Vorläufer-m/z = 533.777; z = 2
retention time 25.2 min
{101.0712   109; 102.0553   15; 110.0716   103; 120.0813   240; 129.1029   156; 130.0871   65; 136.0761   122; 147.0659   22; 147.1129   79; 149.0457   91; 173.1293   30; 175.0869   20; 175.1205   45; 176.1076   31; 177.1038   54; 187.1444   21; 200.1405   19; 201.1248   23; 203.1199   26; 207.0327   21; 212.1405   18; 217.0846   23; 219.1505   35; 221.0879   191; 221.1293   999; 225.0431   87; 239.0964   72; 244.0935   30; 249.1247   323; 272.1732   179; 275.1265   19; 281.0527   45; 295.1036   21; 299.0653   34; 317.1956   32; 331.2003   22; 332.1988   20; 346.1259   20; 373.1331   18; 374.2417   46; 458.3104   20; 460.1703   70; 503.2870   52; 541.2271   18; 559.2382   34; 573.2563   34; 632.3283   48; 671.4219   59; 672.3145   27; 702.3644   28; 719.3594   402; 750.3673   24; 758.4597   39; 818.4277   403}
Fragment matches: 221.1293 (a2); 818.4277 (y7); 719.3594 (y6); 249.1247 (b2); 120.0813 (immonium F); 129.1029 (y1-H2O); 147.1129 (y1); 460.1703 (int(SEEN)); 130.0871 (y1-NH3); 503.2870 (y4); 632.3283 (y5); 374.2417 (y3); 244.0935 (int(EN)); 217.0846 (int(SE)); 346.1259 (int(SEE)); 102.0553 (immonium E)
Top candidate: TFVSEENIK 99%
Mods: none; Theoretical neutral mass: 1065.5342 Da; Bonds covered: 6 of 8; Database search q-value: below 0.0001; Protein: Mitochondrial inner membrane i-AAA protease supercomplex subunit MGR3 (MGR3, Q04472); Protein positions: 272-280; Taxon: Saccharomyces cerevisiae; Observed mass: 1065.539 Da; Order not fixed by the main ion series: T1-F2, N7-I8

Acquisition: Sample species: Saccharomyces cerevisiae. The enzyme used for digestion was trypsin. Fragmentation mode: HCD.